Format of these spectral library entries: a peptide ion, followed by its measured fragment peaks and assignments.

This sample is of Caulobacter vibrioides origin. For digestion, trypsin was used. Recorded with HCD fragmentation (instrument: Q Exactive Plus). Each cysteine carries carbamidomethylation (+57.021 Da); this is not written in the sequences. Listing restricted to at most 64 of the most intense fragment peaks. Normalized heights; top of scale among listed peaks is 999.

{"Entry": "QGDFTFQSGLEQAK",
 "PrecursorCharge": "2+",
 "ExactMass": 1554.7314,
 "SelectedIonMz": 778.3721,
 "mz": [120.081, 129.102, 130.086, 136.075, 141.066, 147.113, 159.092, 159.113, 168.077, 169.061, 186.087, 218.150, 221.128, 228.477, 231.112, 244.165, 249.124, 283.104, 284.088, 301.114, 328.198, 329.180, 334.176, 346.208, 403.161, 430.172, 475.251, 477.839, 486.203, 498.220, 499.251, 513.211, 514.195, 532.200, 633.268, 645.356, 661.257, 732.389, 746.875, 769.363, 842.439, 843.416, 860.448, 954.672, 1007.513, 1040.582, 1108.555, 1255.636, 1256.659, 1312.684],
 "intensity": [999, 289, 206, 72, 75, 261, 190, 90, 63, 118, 130, 303, 88, 77, 65, 105, 67, 225, 231, 492, 86, 195, 73, 334, 225, 96, 262, 98, 64, 64, 69, 79, 576, 399, 67, 383, 82, 671, 261, 391, 83, 443, 371, 126, 651, 71, 414, 204, 81, 88],
 "assignment": ["imm F", "y1-H2O", "y1-NH3", "", "", "y1", "", "", "b2-H2O", "b2-NH3", "b2", "y2", "internal FT-CO", "", "internal FT-H2O", "", "internal FT", "b3-H2O", "b3-NH3", "b3", "y3-H2O", "y3-NH3", "", "y3", "", "b4-H2O", "y4", "", "", "", "", "", "", "b5-NH3", "", "y6", "", "y7", "", "prec-H2O^2", "y8-H2O", "y8-NH3", "y8", "", "y9", "", "y10", "y11", "", ""]}
Confidence: 0.99

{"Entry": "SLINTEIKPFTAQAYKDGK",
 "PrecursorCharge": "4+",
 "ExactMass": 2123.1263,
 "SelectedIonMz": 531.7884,
 "mz": [147.113, 155.081, 173.128, 175.119, 183.113, 186.124, 188.103, 199.181, 200.140, 201.123, 203.102, 204.134, 211.107, 216.097, 217.134, 228.134, 231.097, 233.165, 242.187, 245.129, 297.179, 319.162, 327.129, 329.182, 345.140, 346.176, 354.693, 396.700, 447.258, 449.522, 458.225, 468.178, 474.276, 475.188, 477.193, 480.863, 481.194, 486.535, 486.868, 487.685, 496.874, 502.234, 502.867, 517.224, 598.309, 604.311, 610.316, 613.315, 677.359, 681.357, 733.904, 734.402, 789.432, 790.434, 792.398, 804.413, 809.417, 848.952, 880.451, 897.462, 905.963, 981.504, 1208.607, 1225.621],
 "intensity": [23, 24, 999, 58, 51, 26, 28, 37, 29, 206, 28, 161, 43, 101, 35, 99, 102, 25, 45, 25, 150, 58, 41, 27, 51, 26, 42, 31, 57, 34, 24, 29, 18, 26, 40, 36, 79, 25, 239, 35, 28, 29, 51, 28, 29, 36, 68, 103, 59, 120, 25, 28, 30, 30, 42, 25, 41, 49, 48, 41, 47, 35, 24, 171],
 "assignment": ["y1", "", "a2", "", "b2-H2O", "y2-H2O", "internal NT-CO", "", "internal IN-CO", "b2", "internal TE-CO", "y2", "", "internal NT", "internal PF-CO", "internal IN", "internal TE", "", "internal IK", "internal PF", "", "y3", "internal NTE-H2O", "internal INT", "internal NTE", "internal PFT", "", "y7-NH3^2", "y4", "", "internal INTE", "", "", "", "", "", "", "", "", "", "", "", "", "", "", "y16^3", "y5", "y11^2", "y12^2", "y6", "y13^2", "y13^2+i", "", "", "y7-NH3", "", "y7", "y15^2", "y8", "y16-NH3^2", "y16^2", "y9", "y11-NH3", "y11"]}
Confidence: 0.99

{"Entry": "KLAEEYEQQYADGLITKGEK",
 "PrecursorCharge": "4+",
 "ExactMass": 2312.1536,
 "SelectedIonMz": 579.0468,
 "mz": [167.055, 207.113, 228.664, 235.106, 239.095, 240.098, 244.093, 247.107, 264.133, 299.062, 330.130, 333.178, 351.128, 355.068, 356.069, 357.067, 375.073, 423.255, 442.266, 443.269, 461.268, 480.773, 516.291, 562.319, 571.307, 597.820, 653.342, 675.401, 734.373, 845.509, 863.415, 960.538, 1031.570],
 "intensity": [176, 255, 190, 179, 297, 850, 210, 150, 198, 184, 239, 259, 183, 262, 276, 836, 162, 222, 160, 177, 232, 204, 714, 924, 868, 276, 312, 937, 999, 518, 202, 293, 252],
 "assignment": ["", "internal YA-CO", "", "internal YA", "", "", "internal ADG", "", "", "", "internal AEE", "y3", "", "", "", "", "", "y8^2", "b4", "", "y4", "y9^2", "y10^2", "y5", "b5", "y11^2", "y12-NH3^2", "y6", "b6", "y8", "b7", "y9", "y10"]}
Confidence: 0.99